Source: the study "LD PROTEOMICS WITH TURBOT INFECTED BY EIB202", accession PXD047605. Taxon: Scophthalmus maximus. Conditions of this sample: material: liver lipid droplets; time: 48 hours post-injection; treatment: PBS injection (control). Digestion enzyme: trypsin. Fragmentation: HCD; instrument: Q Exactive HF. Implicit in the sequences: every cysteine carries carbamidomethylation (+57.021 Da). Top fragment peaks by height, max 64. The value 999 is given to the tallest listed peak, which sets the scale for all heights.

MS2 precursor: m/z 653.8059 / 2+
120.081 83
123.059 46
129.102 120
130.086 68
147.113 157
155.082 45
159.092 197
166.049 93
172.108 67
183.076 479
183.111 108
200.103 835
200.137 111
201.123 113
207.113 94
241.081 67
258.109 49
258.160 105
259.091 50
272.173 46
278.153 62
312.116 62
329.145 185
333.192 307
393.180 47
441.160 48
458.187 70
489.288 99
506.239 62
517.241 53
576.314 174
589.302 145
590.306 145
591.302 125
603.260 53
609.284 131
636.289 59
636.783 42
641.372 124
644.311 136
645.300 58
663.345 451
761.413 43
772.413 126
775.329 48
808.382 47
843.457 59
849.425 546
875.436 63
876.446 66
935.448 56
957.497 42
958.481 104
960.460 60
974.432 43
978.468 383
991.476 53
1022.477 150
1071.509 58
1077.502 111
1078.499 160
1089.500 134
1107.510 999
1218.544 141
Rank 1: AQEEWSSGVWK
Match probability: 99%
PTMs: none
Formula: C59H83N15O19
Intensity explained: 64%
Cleavages seen: 7 of 10
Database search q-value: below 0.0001
Source protein: Secretory carrier-associated membrane protein (scamp4, A0A8D3B8G9)
Precursor neutral mass: 1305.597 Da
Residues whose order the peaks leave open: A1-Q2, S7-V9
Fragment ions:
120.081 83 unknown
123.059 46 unknown
129.102 120 y1-H2O
130.086 68 y1-NH3
147.113 157 y1
155.082 45 unknown
159.092 197 immonium W
166.049 93 unknown
172.108 67 a2
183.076 479 b2-NH3
183.111 108 unknown
200.103 835 b2
200.137 111 unknown
201.123 113 unknown
207.113 94 unknown
241.081 67 internal EE-H2O
258.109 49 internal QE
258.160 105 unknown
259.091 50 internal EE
272.173 46 unknown
278.153 62 unknown
312.116 62 b3-NH3
329.145 185 b3
333.192 307 y2
393.180 47 unknown
441.160 48 b4-NH3
458.187 70 b4
489.288 99 unknown
506.239 62 unknown
517.241 53 unknown
576.314 174 y5
589.302 145 unknown
590.306 145 unknown
591.302 125 unknown
603.260 53 unknown
609.284 131 y10-H2O++
636.289 59 unknown
636.783 42 unknown
641.372 124 unknown
644.311 136 unknown
645.300 58 unknown
663.345 451 y6
761.413 43 unknown
772.413 126 unknown
775.329 48 unknown
808.382 47 unknown
843.457 59 unknown
849.425 546 y7
875.436 63 unknown
876.446 66 unknown
935.448 56 unknown
957.497 42 unknown
958.481 104 unknown
960.460 60 y8-H2O
974.432 43 unknown
978.468 383 y8
991.476 53 unknown
1022.477 150 unknown
1071.509 58 unknown
1077.502 111 unknown
1078.499 160 unknown
1089.500 134 y9-H2O
1107.510 999 y9
1218.544 141 y10-NH3